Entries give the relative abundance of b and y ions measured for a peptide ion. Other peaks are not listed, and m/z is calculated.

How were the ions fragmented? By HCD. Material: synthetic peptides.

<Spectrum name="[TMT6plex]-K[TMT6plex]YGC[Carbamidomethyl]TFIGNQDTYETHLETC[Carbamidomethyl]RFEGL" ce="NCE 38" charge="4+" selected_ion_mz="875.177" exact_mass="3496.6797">
<ms2>
  <Peak MZ="608.333" int="1.000" ann="b6++"/>
  <Peak MZ="664.875" int="0.720" ann="b7++"/>
  <Peak MZ="1011.456" int="0.670" ann="y8"/>
  <Peak MZ="871.950" int="0.590" ann="b11++"/>
  <Peak MZ="1124.541" int="0.590" ann="y9"/>
  <Peak MZ="534.799" int="0.530" ann="b5++"/>
  <Peak MZ="750.408" int="0.430" ann="b9++"/>
  <Peak MZ="693.386" int="0.400" ann="b8++"/>
  <Peak MZ="882.414" int="0.290" ann="y7"/>
  <Peak MZ="1261.599" int="0.260" ann="y10"/>
  <Peak MZ="922.474" int="0.240" ann="b12++"/>
  <Peak MZ="814.437" int="0.210" ann="b10++"/>
  <Peak MZ="484.275" int="0.170" ann="b4++"/>
  <Peak MZ="1068.527" int="0.140" ann="b14++"/>
  <Peak MZ="587.428" int="0.130" ann="b1"/>
  <Peak MZ="631.303" int="0.130" ann="y10++"/>
  <Peak MZ="1362.647" int="0.130" ann="y11"/>
  <Peak MZ="781.366" int="0.120" ann="y6"/>
  <Peak MZ="1215.660" int="0.100" ann="b6"/>
  <Peak MZ="621.336" int="0.080" ann="y5"/>
  <Peak MZ="294.218" int="0.070" ann="b1++"/>
  <Peak MZ="1004.006" int="0.070" ann="b13++"/>
  <Peak MZ="1328.744" int="0.070" ann="b7"/>
  <Peak MZ="1491.690" int="0.070" ann="y12"/>
  <Peak MZ="681.827" int="0.060" ann="y11++"/>
  <Peak MZ="878.404" int="0.050" ann="y14++"/>
  <Peak MZ="132.102" int="0.040" ann="y1"/>
  <Peak MZ="792.056" int="0.040" ann="b16+++"/>
  <Peak MZ="1119.051" int="0.040" ann="b15++"/>
  <Peak MZ="189.123" int="0.030" ann="y2"/>
  <Peak MZ="375.749" int="0.030" ann="b2++"/>
  <Peak MZ="404.260" int="0.030" ann="b3++"/>
  <Peak MZ="746.348" int="0.030" ann="y12++"/>
</ms2>
</Spectrum>

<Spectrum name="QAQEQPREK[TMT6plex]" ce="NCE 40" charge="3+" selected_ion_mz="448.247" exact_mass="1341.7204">
<ms2>
  <Peak MZ="379.740" int="1.000" ann="y4++"/>
  <Peak MZ="572.320" int="0.750" ann="y7++"/>
  <Peak MZ="508.290" int="0.710" ann="y6++"/>
  <Peak MZ="443.769" int="0.570" ann="y5++"/>
  <Peak MZ="607.838" int="0.340" ann="y8++"/>
  <Peak MZ="376.276" int="0.300" ann="y1"/>
  <Peak MZ="505.318" int="0.180" ann="y2"/>
  <Peak MZ="200.103" int="0.170" ann="b2"/>
  <Peak MZ="331.213" int="0.080" ann="y3++"/>
</ms2>
</Spectrum>

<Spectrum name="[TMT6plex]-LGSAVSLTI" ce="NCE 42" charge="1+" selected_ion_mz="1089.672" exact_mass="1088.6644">
<ms2>
  <Peak MZ="487.308" int="1.000" ann="b3"/>
  <Peak MZ="558.345" int="0.750" ann="b4"/>
  <Peak MZ="400.276" int="0.400" ann="b2"/>
  <Peak MZ="343.254" int="0.380" ann="b1"/>
  <Peak MZ="657.413" int="0.300" ann="b5"/>
  <Peak MZ="744.445" int="0.180" ann="b6"/>
  <Peak MZ="233.150" int="0.040" ann="y2"/>
</ms2>
</Spectrum>

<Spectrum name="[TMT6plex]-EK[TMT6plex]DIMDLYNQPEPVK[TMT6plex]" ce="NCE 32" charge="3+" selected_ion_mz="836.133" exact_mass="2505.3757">
<ms2>
  <Peak MZ="798.492" int="1.000" ann="y5"/>
  <Peak MZ="572.397" int="0.850" ann="y3"/>
  <Peak MZ="595.828" int="0.850" ann="b6++"/>
  <Peak MZ="854.953" int="0.630" ann="b10++"/>
  <Peak MZ="790.923" int="0.550" ann="b9++"/>
  <Peak MZ="652.370" int="0.470" ann="b7++"/>
  <Peak MZ="376.276" int="0.390" ann="y1"/>
  <Peak MZ="733.902" int="0.350" ann="b8++"/>
  <Peak MZ="416.252" int="0.250" ann="b3++"/>
  <Peak MZ="1190.649" int="0.150" ann="b6"/>
  <Peak MZ="286.702" int="0.120" ann="y3++"/>
  <Peak MZ="399.750" int="0.100" ann="y5++"/>
  <Peak MZ="701.440" int="0.100" ann="y4"/>
  <Peak MZ="1303.733" int="0.090" ann="b7"/>
  <Peak MZ="538.315" int="0.080" ann="b5++"/>
  <Peak MZ="475.344" int="0.070" ann="y2"/>
  <Peak MZ="831.498" int="0.070" ann="b3"/>
  <Peak MZ="1040.594" int="0.070" ann="y7"/>
  <Peak MZ="1466.797" int="0.070" ann="b8"/>
  <Peak MZ="1580.839" int="0.070" ann="b9"/>
  <Peak MZ="968.000" int="0.050" ann="b12++"/>
  <Peak MZ="472.794" int="0.040" ann="b4++"/>
  <Peak MZ="926.551" int="0.040" ann="y6"/>
  <Peak MZ="1708.898" int="0.040" ann="b10"/>
  <Peak MZ="359.213" int="0.030" ann="b1"/>
  <Peak MZ="1075.622" int="0.030" ann="b5"/>
  <Peak MZ="1203.657" int="0.030" ann="y8"/>
  <Peak MZ="781.908" int="0.020" ann="y11++"/>
</ms2>
</Spectrum>

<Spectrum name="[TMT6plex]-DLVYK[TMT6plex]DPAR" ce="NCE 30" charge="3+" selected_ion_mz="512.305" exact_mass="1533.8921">
<ms2>
  <Peak MZ="596.853" int="1.000" ann="b6++"/>
  <Peak MZ="343.209" int="0.550" ann="y3"/>
  <Peak MZ="175.119" int="0.090" ann="y1"/>
  <Peak MZ="680.897" int="0.060" ann="b8++"/>
  <Peak MZ="539.339" int="0.030" ann="b5++"/>
  <Peak MZ="345.197" int="0.020" ann="b1"/>
  <Peak MZ="458.281" int="0.020" ann="b2"/>
  <Peak MZ="557.350" int="0.020" ann="b3"/>
  <Peak MZ="595.858" int="0.020" ann="y8++"/>
</ms2>
</Spectrum>

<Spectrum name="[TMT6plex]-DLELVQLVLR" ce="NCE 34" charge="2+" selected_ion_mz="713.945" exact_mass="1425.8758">
<ms2>
  <Peak MZ="175.119" int="1.000" ann="y1"/>
  <Peak MZ="345.197" int="0.790" ann="b1"/>
  <Peak MZ="587.324" int="0.450" ann="b3"/>
  <Peak MZ="700.408" int="0.450" ann="b4"/>
  <Peak MZ="799.476" int="0.300" ann="b5"/>
  <Peak MZ="927.535" int="0.300" ann="b6"/>
  <Peak MZ="458.281" int="0.250" ann="b2"/>
  <Peak MZ="840.567" int="0.190" ann="y7"/>
  <Peak MZ="1082.693" int="0.190" ann="y9"/>
  <Peak MZ="1040.619" int="0.180" ann="b7"/>
  <Peak MZ="727.482" int="0.140" ann="y6"/>
  <Peak MZ="628.414" int="0.130" ann="y5"/>
  <Peak MZ="1139.687" int="0.130" ann="b8"/>
  <Peak MZ="288.203" int="0.120" ann="y2"/>
  <Peak MZ="969.609" int="0.120" ann="y8"/>
  <Peak MZ="387.271" int="0.090" ann="y3"/>
  <Peak MZ="500.355" int="0.060" ann="y4"/>
</ms2>
</Spectrum>

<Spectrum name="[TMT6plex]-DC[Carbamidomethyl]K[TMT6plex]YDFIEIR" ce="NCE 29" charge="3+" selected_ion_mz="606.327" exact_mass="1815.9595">
<ms2>
  <Peak MZ="288.203" int="1.000" ann="y2"/>
  <Peak MZ="570.792" int="0.670" ann="b5++"/>
  <Peak MZ="765.389" int="0.640" ann="b8++"/>
  <Peak MZ="175.119" int="0.280" ann="y1"/>
  <Peak MZ="644.326" int="0.210" ann="b6++"/>
  <Peak MZ="677.398" int="0.190" ann="y5"/>
  <Peak MZ="700.868" int="0.160" ann="b7++"/>
  <Peak MZ="345.197" int="0.110" ann="b1"/>
  <Peak MZ="736.892" int="0.080" ann="y9++"/>
  <Peak MZ="431.746" int="0.060" ann="b3++"/>
  <Peak MZ="821.931" int="0.060" ann="b9++"/>
  <Peak MZ="513.278" int="0.040" ann="b4++"/>
  <Peak MZ="656.877" int="0.020" ann="y8++"/>
  <Peak MZ="505.228" int="0.010" ann="b2"/>
  <Peak MZ="792.425" int="0.010" ann="y6"/>
  <Peak MZ="955.488" int="0.010" ann="y7"/>
</ms2>
</Spectrum>

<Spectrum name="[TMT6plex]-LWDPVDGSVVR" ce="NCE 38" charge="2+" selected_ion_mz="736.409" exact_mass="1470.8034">
<ms2>
  <Peak MZ="828.457" int="1.000" ann="y8"/>
  <Peak MZ="517.309" int="0.980" ann="y5"/>
  <Peak MZ="644.361" int="0.920" ann="b3"/>
  <Peak MZ="343.254" int="0.500" ann="b1"/>
  <Peak MZ="175.119" int="0.390" ann="y1"/>
  <Peak MZ="529.334" int="0.140" ann="b2"/>
  <Peak MZ="955.509" int="0.120" ann="b6"/>
  <Peak MZ="1129.564" int="0.070" ann="y10"/>
  <Peak MZ="840.482" int="0.050" ann="b5"/>
  <Peak MZ="1099.562" int="0.050" ann="b8"/>
  <Peak MZ="274.187" int="0.040" ann="y2"/>
  <Peak MZ="632.336" int="0.040" ann="y6"/>
  <Peak MZ="741.413" int="0.040" ann="b4"/>
  <Peak MZ="943.484" int="0.040" ann="y9"/>
  <Peak MZ="373.256" int="0.020" ann="y3"/>
  <Peak MZ="460.288" int="0.020" ann="y4"/>
  <Peak MZ="1012.530" int="0.020" ann="b7"/>
  <Peak MZ="1198.631" int="0.020" ann="b9"/>
  <Peak MZ="1297.699" int="0.020" ann="b10"/>
  <Peak MZ="731.405" int="0.010" ann="y7"/>
</ms2>
</Spectrum>

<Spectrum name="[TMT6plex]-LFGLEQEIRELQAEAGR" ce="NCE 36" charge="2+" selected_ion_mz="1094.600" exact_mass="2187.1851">
<ms2>
  <Peak MZ="303.178" int="1.000" ann="y3"/>
  <Peak MZ="343.254" int="0.760" ann="b1"/>
  <Peak MZ="1046.572" int="0.720" ann="b7"/>
  <Peak MZ="789.471" int="0.600" ann="b5"/>
  <Peak MZ="175.119" int="0.560" ann="y1"/>
  <Peak MZ="700.368" int="0.480" ann="y12++"/>
  <Peak MZ="943.515" int="0.480" ann="b14++"/>
  <Peak MZ="744.400" int="0.440" ann="y7"/>
  <Peak MZ="1007.544" int="0.440" ann="b16++"/>
  <Peak MZ="490.323" int="0.360" ann="b2"/>
  <Peak MZ="1142.628" int="0.360" ann="y10"/>
  <Peak MZ="660.428" int="0.320" ann="b4"/>
  <Peak MZ="873.442" int="0.320" ann="y8"/>
  <Peak MZ="547.344" int="0.280" ann="b3"/>
  <Peak MZ="917.529" int="0.280" ann="b6"/>
  <Peak MZ="503.257" int="0.200" ann="y5"/>
  <Peak MZ="843.475" int="0.200" ann="b12++"/>
  <Peak MZ="923.476" int="0.200" ann="y16++"/>
  <Peak MZ="979.033" int="0.200" ann="b15++"/>
  <Peak MZ="1159.656" int="0.200" ann="b8"/>
  <Peak MZ="631.316" int="0.160" ann="y6"/>
  <Peak MZ="849.942" int="0.160" ann="y15++"/>
  <Peak MZ="1399.729" int="0.160" ann="y12"/>
  <Peak MZ="1886.022" int="0.160" ann="b14"/>
  <Peak MZ="232.140" int="0.120" ann="y2"/>
  <Peak MZ="432.220" int="0.120" ann="y4"/>
  <Peak MZ="571.817" int="0.120" ann="y10++"/>
  <Peak MZ="878.993" int="0.120" ann="b13++"/>
  <Peak MZ="1029.544" int="0.120" ann="y9"/>
  <Peak MZ="1315.757" int="0.120" ann="b9"/>
  <Peak MZ="1444.800" int="0.120" ann="b10"/>
  <Peak MZ="722.904" int="0.080" ann="b10++"/>
  <Peak MZ="764.889" int="0.080" ann="y13++"/>
  <Peak MZ="821.431" int="0.080" ann="y14++"/>
  <Peak MZ="1271.670" int="0.080" ann="y11"/>
  <Peak MZ="1557.884" int="0.080" ann="b11"/>
  <Peak MZ="1685.942" int="0.080" ann="b12"/>
  <Peak MZ="658.382" int="0.040" ann="b9++"/>
  <Peak MZ="1756.979" int="0.040" ann="b13"/>
</ms2>
</Spectrum>

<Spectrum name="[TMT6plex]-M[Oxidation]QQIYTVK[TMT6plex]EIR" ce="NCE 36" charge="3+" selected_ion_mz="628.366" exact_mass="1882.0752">
<ms2>
  <Peak MZ="288.203" int="1.000" ann="y2"/>
  <Peak MZ="175.119" int="0.758" ann="y1"/>
  <Peak MZ="798.447" int="0.212" ann="b9++"/>
  <Peak MZ="1137.683" int="0.212" ann="y7"/>
  <Peak MZ="753.946" int="0.182" ann="y10++"/>
  <Peak MZ="633.323" int="0.151" ann="b3"/>
  <Peak MZ="689.916" int="0.121" ann="y9++"/>
  <Peak MZ="746.407" int="0.121" ann="b4"/>
  <Peak MZ="974.620" int="0.121" ann="y6"/>
  <Peak MZ="437.290" int="0.091" ann="y5++"/>
  <Peak MZ="625.887" int="0.091" ann="y8++"/>
  <Peak MZ="1250.767" int="0.091" ann="y8"/>
  <Peak MZ="417.246" int="0.061" ann="y3"/>
  <Peak MZ="854.989" int="0.061" ann="b10++"/>
  <Peak MZ="873.572" int="0.061" ann="y5"/>
  <Peak MZ="1378.826" int="0.061" ann="y9"/>
  <Peak MZ="377.206" int="0.030" ann="b1"/>
  <Peak MZ="505.264" int="0.030" ann="b2"/>
  <Peak MZ="774.503" int="0.030" ann="y4"/>
  <Peak MZ="1010.518" int="0.030" ann="b6"/>
</ms2>
</Spectrum>

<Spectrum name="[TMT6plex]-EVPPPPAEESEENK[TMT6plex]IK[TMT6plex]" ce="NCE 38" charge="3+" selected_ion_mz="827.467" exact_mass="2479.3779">
<ms2>
  <Peak MZ="359.213" int="1.000" ann="b1"/>
  <Peak MZ="458.281" int="0.820" ann="b2"/>
  <Peak MZ="915.006" int="0.470" ann="y12++"/>
  <Peak MZ="376.276" int="0.240" ann="y1"/>
  <Peak MZ="963.533" int="0.240" ann="y13++"/>
  <Peak MZ="866.480" int="0.230" ann="y11++"/>
  <Peak MZ="1012.059" int="0.180" ann="y14++"/>
  <Peak MZ="555.334" int="0.160" ann="b3"/>
  <Peak MZ="489.360" int="0.080" ann="y2"/>
  <Peak MZ="653.393" int="0.080" ann="y7++"/>
  <Peak MZ="480.834" int="0.060" ann="y4++"/>
  <Peak MZ="545.355" int="0.060" ann="y5++"/>
  <Peak MZ="609.877" int="0.060" ann="y6++"/>
  <Peak MZ="717.914" int="0.060" ann="y8++"/>
  <Peak MZ="782.435" int="0.040" ann="y9++"/>
  <Peak MZ="817.954" int="0.040" ann="y10++"/>
  <Peak MZ="960.661" int="0.040" ann="y4"/>
  <Peak MZ="846.618" int="0.030" ann="y3"/>
  <Peak MZ="1218.746" int="0.030" ann="y6"/>
  <Peak MZ="1305.778" int="0.030" ann="y7"/>
  <Peak MZ="1731.953" int="0.030" ann="y11"/>
  <Peak MZ="423.812" int="0.020" ann="y3++"/>
  <Peak MZ="652.387" int="0.020" ann="b4"/>
  <Peak MZ="1089.703" int="0.020" ann="y5"/>
  <Peak MZ="1434.820" int="0.020" ann="y8"/>
  <Peak MZ="1829.006" int="0.010" ann="y12"/>
</ms2>
</Spectrum>